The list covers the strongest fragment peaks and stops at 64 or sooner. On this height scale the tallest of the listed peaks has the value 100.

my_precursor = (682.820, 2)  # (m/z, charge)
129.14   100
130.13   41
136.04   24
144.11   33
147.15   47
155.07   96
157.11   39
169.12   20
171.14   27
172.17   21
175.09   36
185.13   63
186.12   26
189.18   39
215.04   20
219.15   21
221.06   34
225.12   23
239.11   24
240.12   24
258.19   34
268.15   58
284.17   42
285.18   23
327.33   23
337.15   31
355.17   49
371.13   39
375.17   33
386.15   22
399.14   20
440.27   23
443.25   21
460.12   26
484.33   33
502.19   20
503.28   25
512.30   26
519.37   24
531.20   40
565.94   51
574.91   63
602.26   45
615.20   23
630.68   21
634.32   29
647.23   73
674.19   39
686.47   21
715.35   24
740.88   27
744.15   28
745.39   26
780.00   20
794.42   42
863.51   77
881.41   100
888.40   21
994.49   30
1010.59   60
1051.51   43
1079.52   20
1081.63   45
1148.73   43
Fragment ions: {"147.15": "y1 +K", "519.37": "y4 +DEQ", "647.23": "y6 +GA", "794.42": "y7 +F", "881.41": "y8 +S", "994.49": "y9 +L", "1051.51": "y10 +G", "1148.73": "y11 +P", "574.91": "y11^2", "371.13": "b4", "484.33": "b5 +L", "129.14": "y1-H2O", "386.15": "y3-H2O", "502.19": "y4-NH3", "189.18": "a2", "674.19": "precursor-H2O^2"}
Possible identities: {"DTPGLSFGADEQK": "99%"}
Backbone bonds with an ion: 8 of 12 | Measured neutral mass: 1363.625 Da

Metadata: Derived from Mycolicibacterium smegmatis. The sample: material: whole cells; medium: Middlebrook 7H9; time: mid-exponential phase (OD600 0.8); genotype: wild type. The protease here was trypsin. The spectra were recorded on Orbitrap Fusion. Expect fragment mass errors of up to 0.5 m/z.